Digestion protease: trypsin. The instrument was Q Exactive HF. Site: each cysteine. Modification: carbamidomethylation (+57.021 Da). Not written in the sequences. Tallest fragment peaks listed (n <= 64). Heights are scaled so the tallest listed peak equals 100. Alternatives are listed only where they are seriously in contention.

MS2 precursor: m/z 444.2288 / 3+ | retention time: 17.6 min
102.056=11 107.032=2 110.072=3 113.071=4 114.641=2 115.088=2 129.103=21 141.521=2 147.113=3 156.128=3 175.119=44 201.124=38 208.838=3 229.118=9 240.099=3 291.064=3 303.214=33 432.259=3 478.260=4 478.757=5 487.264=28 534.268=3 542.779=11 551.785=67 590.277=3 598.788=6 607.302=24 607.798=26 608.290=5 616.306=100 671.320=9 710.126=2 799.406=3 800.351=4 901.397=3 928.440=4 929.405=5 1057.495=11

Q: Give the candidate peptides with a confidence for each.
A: VEEQREQEKR, probability 0.99

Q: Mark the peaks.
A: 616.306 y9²⁺; 551.785 y8²⁺; 175.119 y1; 201.124 a2; 303.214 y2; 487.264 y7²⁺; 607.798 y9-NH3²⁺; 607.302 y9-H2O²⁺; 542.779 y8-H2O²⁺; 102.056 imm. E; 229.118 b2; 478.757 y7-H2O²⁺+i; 478.260 y7-H2O²⁺; 432.259 y3

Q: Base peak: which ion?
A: m/z 616.306 is identified as y9²⁺, representing the last 9 residues (EEQREQEKR), charge 2+.

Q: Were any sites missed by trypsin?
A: 2 altogether: after R5 and K9.